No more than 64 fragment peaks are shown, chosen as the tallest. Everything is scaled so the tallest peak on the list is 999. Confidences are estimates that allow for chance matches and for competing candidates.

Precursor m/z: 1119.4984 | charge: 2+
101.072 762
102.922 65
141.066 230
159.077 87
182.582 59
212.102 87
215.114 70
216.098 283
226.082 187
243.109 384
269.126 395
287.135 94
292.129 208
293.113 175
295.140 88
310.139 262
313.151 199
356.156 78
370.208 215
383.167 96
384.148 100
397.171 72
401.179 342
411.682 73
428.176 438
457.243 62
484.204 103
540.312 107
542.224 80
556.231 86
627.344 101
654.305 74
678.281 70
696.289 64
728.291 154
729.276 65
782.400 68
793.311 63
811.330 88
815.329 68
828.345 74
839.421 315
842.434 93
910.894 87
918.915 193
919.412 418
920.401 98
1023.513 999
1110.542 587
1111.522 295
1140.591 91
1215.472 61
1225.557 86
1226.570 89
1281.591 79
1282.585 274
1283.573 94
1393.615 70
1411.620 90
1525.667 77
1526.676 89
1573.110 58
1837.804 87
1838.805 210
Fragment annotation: 310.14: y2 +QY, 397.17: y3 +S, 484.20: y4 +S, 654.31: y6 +GI, 782.40: y7 +K, 839.42: y8 +G, 1023.51: y10 +PS, 1110.54: y11 +S, 1225.56: y12 +N(deam), 1282.59: y13 +G, 1525.67: y15 +DQ, 1837.80: y18 +PSQ, 919.41: y18^2, 159.08: b2 +GT, 287.14: b3 +Q, 401.18: b4 +N, 828.35: b8, 1215.47: b12, 292.13: y2-H2O, 293.11: y2-NH3, 1393.62: y14-NH3, 910.89: y18-NH3^2, 141.07: b2-H2O, 269.13: b3-H2O, 383.17: b4-H2O, 384.15: b4-NH3, 696.29: b7-NH3, 811.33: b8-NH3, 212.10: int. NP, 215.11: int. QN-CO, 216.10: int. SQ, 243.11: int. QN, 295.14: int. PSQ-H2O, 313.15: int. PSQ, 370.21: int. PSGK, 428.18: int. PSQD, 540.31: int. PSGKGI, 556.23: int. PSQDQ, 101.07: imm. Q, 1226.57: y12+i, 1526.68: y15+i
Best hit: GTQNPSQDQGN(deam)SPSGKGISSQY
Est. probability: 99%
Modifications: deamidation on N11
Elemental formula: C90H140N28O39
Monoisotopic mass: 2236.9832 Da
Error: -0.4 ppm
Intensity explained: 78%
Protein match: Semenogelin-1 (SEMG1, P04279)
Measured neutral mass: 2236.982 Da
Stretches of unproven order: G1-T2, P5-Q7, P13-S14, G17-I18, Q21-Y22

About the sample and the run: Biological source: Homo sapiens. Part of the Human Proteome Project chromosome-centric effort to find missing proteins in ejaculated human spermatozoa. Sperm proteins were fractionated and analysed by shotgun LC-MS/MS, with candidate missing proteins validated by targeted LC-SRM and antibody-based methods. Sample details: material: ejaculated spermatozoa. Fragmented using HCD.